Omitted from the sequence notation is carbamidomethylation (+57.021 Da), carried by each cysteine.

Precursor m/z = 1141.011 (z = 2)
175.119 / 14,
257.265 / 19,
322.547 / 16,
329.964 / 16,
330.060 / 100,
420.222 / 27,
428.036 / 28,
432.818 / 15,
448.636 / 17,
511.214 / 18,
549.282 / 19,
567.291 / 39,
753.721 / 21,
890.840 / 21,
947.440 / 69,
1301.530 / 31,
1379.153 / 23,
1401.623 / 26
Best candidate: KYDM[Oxidation]DLVVCGHHQDFWSK (toss-up)
Annotation: 420.222 (y3) | 549.282 (y4-H2O) | 567.291 (y4) | 947.440 (y7) | 1301.530 (y10)

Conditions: The proteins underwent trypsin digestion.